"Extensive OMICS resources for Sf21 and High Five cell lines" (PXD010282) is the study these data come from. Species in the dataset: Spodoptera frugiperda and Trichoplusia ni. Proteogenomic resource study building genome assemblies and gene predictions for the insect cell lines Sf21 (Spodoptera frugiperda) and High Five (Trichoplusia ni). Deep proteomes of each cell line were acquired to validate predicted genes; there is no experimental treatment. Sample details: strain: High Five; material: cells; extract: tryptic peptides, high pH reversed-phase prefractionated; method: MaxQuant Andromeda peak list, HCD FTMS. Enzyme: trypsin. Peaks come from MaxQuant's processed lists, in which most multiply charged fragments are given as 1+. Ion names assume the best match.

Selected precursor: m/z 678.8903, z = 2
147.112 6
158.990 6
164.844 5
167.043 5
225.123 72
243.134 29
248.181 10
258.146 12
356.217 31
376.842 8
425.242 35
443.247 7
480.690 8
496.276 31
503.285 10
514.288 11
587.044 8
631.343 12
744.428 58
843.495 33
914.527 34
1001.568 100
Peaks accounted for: {"147.112": "y1", "225.123": "b2-H2O", "243.134": "b2", "258.146": "y2-NH3", "356.217": "b3", "425.242": "b4-H2O", "443.247": "b4", "496.276": "b5-H2O", "503.285": "y4", "514.288": "b5", "631.343": "y5", "744.428": "y6", "843.495": "y7", "914.527": "y8", "1001.568": "y9"}
Peptide candidates:
#1 (+42.01)-SLLSAVLQEVQK (99%)
Monoisotopic mass: 1355.7660 Da; Error: +0.0 ppm; Matched intensity: 91%; Backbone bonds with an ion: 8 of 11; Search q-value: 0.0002; Residues whose order the peaks leave open: S1-L2, E9-Q11